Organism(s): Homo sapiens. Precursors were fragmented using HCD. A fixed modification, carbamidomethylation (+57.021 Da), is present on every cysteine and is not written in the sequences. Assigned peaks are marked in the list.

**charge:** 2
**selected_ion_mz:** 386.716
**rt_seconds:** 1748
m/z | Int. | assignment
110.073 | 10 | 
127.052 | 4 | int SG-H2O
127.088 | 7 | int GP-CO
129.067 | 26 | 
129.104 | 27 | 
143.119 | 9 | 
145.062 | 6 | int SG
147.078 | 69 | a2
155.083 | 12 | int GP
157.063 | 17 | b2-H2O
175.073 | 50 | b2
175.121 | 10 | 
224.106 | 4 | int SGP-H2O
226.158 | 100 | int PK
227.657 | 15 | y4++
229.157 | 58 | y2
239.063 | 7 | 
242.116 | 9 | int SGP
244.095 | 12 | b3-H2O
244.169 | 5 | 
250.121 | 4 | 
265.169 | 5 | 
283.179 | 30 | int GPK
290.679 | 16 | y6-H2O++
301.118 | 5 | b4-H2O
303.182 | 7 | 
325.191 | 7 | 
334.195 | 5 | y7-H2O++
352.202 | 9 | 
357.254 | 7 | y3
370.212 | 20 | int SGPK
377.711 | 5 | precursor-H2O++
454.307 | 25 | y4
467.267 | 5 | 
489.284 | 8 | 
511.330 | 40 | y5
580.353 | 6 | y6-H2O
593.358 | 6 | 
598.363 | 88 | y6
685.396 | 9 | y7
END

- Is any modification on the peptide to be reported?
  No reportable modification.

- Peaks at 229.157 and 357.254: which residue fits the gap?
  It works out to 128.097, which fits lysine (K) (residue mass 128.095).

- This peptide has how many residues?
  It contains 8 residues.

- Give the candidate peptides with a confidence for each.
  SSSGPKPL - 99%

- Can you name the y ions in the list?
  y2, y3, y4, y5, y6 and y7.

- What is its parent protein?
  Autoimmune regulator (AIRE, O43918), residues 248 to 255.

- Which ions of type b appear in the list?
  b2.